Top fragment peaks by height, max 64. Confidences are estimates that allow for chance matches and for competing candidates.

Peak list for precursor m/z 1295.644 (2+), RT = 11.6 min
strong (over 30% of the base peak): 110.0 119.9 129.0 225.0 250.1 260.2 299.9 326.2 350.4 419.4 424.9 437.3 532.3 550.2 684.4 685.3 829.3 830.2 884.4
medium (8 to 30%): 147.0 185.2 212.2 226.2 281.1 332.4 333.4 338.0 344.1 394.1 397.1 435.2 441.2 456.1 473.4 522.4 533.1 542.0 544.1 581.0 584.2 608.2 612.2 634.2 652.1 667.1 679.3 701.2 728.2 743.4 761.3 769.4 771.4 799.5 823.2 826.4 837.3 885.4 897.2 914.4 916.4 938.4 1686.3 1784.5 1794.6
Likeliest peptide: LVHSLFESIM[+15.9949]STQESSNPNNVLK - fairly high, 90%
Mods: oxidation on M10
Theoretical neutral mass: 2589.2745 Da
Intensity explained: 40%
Backbone bonds with an ion: 8 of 22
Precursor neutral mass: 2589.273 Da
Order taken from the database: L1-H3, F6-E7, S8-N17, P18-N19, N20-V21
Peak annotations: {"147.0": "y1", "260.2": "y2", "473.4": "y4", "684.4": "y6", "350.4": "b3", "437.3": "b4", "550.2": "b5", "826.4": "b7", "129.0": "y1-H2O", "938.4": "y17-H2O 2+", "532.3": "b5-H2O", "679.3": "b6-H2O", "185.2": "a2", "522.4": "a5", "110.0": "imm. H", "119.9": "imm. F", "533.1": "b5-H2O isotope", "685.3": "y6 isotope"}

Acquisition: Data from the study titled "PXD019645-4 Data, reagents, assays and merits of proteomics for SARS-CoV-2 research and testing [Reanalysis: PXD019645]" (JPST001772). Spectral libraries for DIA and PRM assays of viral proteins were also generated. For digestion, trypsin was used. Data acquired on Orbitrap Fusion Lumos. MS2 resolution: low (0.5 m/z tolerance).